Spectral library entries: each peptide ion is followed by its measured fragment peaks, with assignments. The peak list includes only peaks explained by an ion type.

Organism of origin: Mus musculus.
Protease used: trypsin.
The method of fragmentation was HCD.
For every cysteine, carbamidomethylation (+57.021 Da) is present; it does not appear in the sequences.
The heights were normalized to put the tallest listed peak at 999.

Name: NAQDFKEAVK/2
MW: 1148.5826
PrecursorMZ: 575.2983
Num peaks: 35
101.071 414 immonium Q
102.055 65 immonium E
120.081 168 immonium F
129.102 530 y1-H2O
130.086 449 y1-NH3
147.113 750 y1
158.092 999 a2
169.061 71 b2-NH3
186.087 510 b2
200.103 108 internal AQ
244.093 100 internal QD
246.182 178 y2
297.119 103 b3-NH3
314.146 167 b3
315.130 77 internal AQD
317.218 205 y3
361.216 73 y6++
418.730 68 y7++
428.250 198 y4-H2O
429.173 118 b4
446.261 230 y4
473.753 249 y8-H2O++
474.246 341 y8-NH3++
482.759 109 y8++
518.277 348 y9++
566.789 181 parent-NH3++
721.425 310 y6
818.448 89 y7-H2O
833.378 66 b7
836.451 609 y7
904.418 124 b8
946.499 77 y8-H2O
947.483 250 y8-NH3
964.510 350 y8
1003.480 64 b9
ID confidence: 99%

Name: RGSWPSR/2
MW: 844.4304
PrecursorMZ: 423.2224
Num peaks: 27
112.087 148 immonium R-NH3
157.097 15 internal PS-CO
157.108 156 y1-H2O
158.092 160 y1-NH3
159.091 38 immonium W
175.119 767 y1
185.092 47 internal PS
197.103 62 b2-NH3
244.124 20 b4++
245.124 56 y2-NH3
262.151 18 y2
284.136 16 b3-NH3
301.161 45 b3
342.177 231 y3-NH3
359.203 126 y3
414.217 271 parent-H2O++
414.709 999 parent-NH3++
459.246 212 a4
470.215 124 b4-NH3
487.241 531 b4
545.282 81 y4
632.314 110 y5
643.331 177 a6
653.316 42 b6-H2O
654.299 47 b6-NH3
671.326 251 b6
689.336 395 y6
ID confidence: 99%

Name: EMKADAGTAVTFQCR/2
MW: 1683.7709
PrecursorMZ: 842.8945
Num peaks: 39
175.119 170 y1
200.139 36 internal KA
233.096 276 a2
243.080 70 b2-H2O
260.143 105 internal MK
261.091 67 b2
315.165 123 internal KAD
318.123 75 y2-NH3
335.149 103 y2
371.174 103 b3-H2O
386.203 145 internal KADA
389.185 86 b3
442.212 501 b4-H2O
460.222 343 b4
463.207 183 y3
557.239 259 b5-H2O
575.249 133 b5
610.275 205 y4
628.275 69 b6-H2O
646.286 102 b6
703.845 92 y13-H2O++
711.324 641 y5
712.850 403 y13++
778.370 65 y14++
786.343 32 b8-H2O
810.392 401 y6
833.887 218 parent-H2O++
834.387 283 parent-H2O++ isotope
881.428 514 y7
982.478 331 y8
1021.485 66 y9-H2O
1039.498 999 y9
1092.523 34 y10-H2O
1110.536 877 y10
1225.562 801 y11
1278.589 73 y12-H2O
1296.599 799 y12
1424.698 69 y13
1425.697 80 y13 isotope
ID confidence: 99%

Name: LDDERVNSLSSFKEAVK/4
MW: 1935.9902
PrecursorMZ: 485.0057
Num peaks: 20
120.081 584 immonium F
129.102 999 y1-H2O
130.086 460 y1-NH3
147.113 528 y1
159.113 97 y3++
201.123 288 a2
229.119 189 b2
246.181 94 y2
317.218 95 y3
428.255 103 y4-H2O
446.261 169 y4
448.248 179 y8++
531.958 117 y14+++
570.301 97 y15+++
574.356 148 y5
608.643 254 y16+++
721.431 113 y6
808.458 196 y7
895.489 489 y8
929.436 123 b8
ID confidence: 99%

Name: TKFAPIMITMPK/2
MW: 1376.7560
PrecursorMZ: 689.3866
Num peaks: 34
104.053 23 immonium M
120.081 97 immonium F
129.102 999 y1-H2O
130.086 24 y1-NH3
147.113 55 y1
183.149 59 internal PI-CO
197.128 20 internal IT-H2O
211.144 54 internal PI
212.139 85 b2-H2O
213.123 26 b2-NH3
215.139 22 internal IT
226.155 42 y2-H2O
230.150 325 b2
244.165 240 y2
328.168 26 internal MIT-H2O
342.184 128 internal PIM
346.177 45 internal MIT
347.208 42 internal KFA
359.208 96 b3-H2O
375.203 199 y3
377.218 148 b3
413.220 37 internal APIM
448.255 125 b4
455.268 65 internal PIMI
465.761 24 y8++
476.254 86 y4
556.316 79 internal PIMIT
589.340 31 y5
638.861 20 y11++
687.356 45 internal PIMITM
720.378 54 y6
930.515 260 y8
1001.551 122 y9
1148.619 183 y10
ID confidence: 99%